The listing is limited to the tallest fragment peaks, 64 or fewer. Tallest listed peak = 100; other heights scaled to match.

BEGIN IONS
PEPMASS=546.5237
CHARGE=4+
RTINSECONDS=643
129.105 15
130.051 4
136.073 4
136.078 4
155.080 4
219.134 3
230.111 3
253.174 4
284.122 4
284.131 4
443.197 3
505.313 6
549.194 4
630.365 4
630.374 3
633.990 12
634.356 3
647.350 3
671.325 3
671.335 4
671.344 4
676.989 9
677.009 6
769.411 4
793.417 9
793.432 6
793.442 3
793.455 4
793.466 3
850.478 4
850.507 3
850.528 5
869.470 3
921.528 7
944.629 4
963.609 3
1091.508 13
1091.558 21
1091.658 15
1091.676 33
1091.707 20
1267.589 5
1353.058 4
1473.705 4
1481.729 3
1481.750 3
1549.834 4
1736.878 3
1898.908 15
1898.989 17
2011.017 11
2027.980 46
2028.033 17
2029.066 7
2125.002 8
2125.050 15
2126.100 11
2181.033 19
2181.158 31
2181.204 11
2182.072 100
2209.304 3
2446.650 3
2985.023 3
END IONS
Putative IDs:
1. GPEYWDRETQKYKRQAQ: 0.90
Modified residues: none
Elemental formula: C96H143N29O30
Theoretical neutral mass: 2182.0556 Da
Mass error: +4.6 ppm
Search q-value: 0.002
From protein: HLA class I histocompatibility antigen, C alpha chain (HLA-C, P10321)
Location: 80-96
Taxon: Homo sapiens
Precursor neutral mass: 2182.066 Da
Residues the ladder does not order: W5-Q10, K13-Q17
Peaks accounted for: 630.365 y5+, 793.432 y6+, 921.528 y7+, 1736.878 y13+, 633.990 y14+++, 2029.066 y15+, 677.009 y15+++, 2126.100 y16+, 155.080 b2+, 284.122 b3+, 130.051 y1-NH3+, 2011.017 y15-H2O+, 136.078 immonium Y

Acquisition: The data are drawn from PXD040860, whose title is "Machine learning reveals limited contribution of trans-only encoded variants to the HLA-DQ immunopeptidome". Sample source (organism): Homo sapiens. Conditions of this sample: run type: fraction series; strain: IHW09063; material: HLA-homozygous B lymphoblastoid cells; medium: RPMI with 15% fetal bovine serum and sodium pyruvate; extract: HLA-DQ-bound peptides (SPVL3 antibody affinity eluate); fraction: RP-HPLC fraction 18. The peptides under study were measured in the absence of a protease digestion step. Tandem mass spectra were obtained on TripleTOF 5600.